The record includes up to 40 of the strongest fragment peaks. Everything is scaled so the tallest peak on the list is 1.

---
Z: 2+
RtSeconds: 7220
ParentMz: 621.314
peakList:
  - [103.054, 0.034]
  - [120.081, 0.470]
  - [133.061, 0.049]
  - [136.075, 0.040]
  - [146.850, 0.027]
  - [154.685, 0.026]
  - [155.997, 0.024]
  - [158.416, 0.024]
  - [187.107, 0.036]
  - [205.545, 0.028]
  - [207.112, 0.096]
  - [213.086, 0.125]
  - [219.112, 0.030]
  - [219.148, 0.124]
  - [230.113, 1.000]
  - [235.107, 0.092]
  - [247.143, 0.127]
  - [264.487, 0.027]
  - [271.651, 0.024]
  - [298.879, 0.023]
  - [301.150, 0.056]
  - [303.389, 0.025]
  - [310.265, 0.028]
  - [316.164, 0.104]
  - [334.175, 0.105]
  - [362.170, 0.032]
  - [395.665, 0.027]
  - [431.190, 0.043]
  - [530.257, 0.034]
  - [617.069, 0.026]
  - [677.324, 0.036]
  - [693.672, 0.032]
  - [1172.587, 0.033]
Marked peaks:
y1: 133.061
y2: 230.113
y3: 301.150
b2: 247.143
b3: 334.175
y2-NH3: 213.086
y4-NH3: 431.190
y5-NH3: 530.257
b3-H2O: 316.164
b6-H2O: 677.324
a2: 219.148
VS internal: 187.107
SF-CO internal: 207.112
FA internal: 219.112
SF internal: 235.107
FVD internal: 362.170
immonium F: 120.081
Match: FVSFVDVFAPN
Reliability: secure
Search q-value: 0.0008 | Protein's organism: Brugia malayi | Residues the ladder does not order: F1-V2, F4-F8

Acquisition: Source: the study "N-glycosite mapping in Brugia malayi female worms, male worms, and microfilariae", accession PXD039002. This sample is of Brugia malayi origin. Conditions of this sample: material: whole worms; time: adult female; treatment: PNGase F deglycosylation in 18O water; extract: total tryptic peptides (no enrichment). Digestion was done with trypsin. The peptide ions were fragmented by HCD; the mass spectrometer was Q Exactive.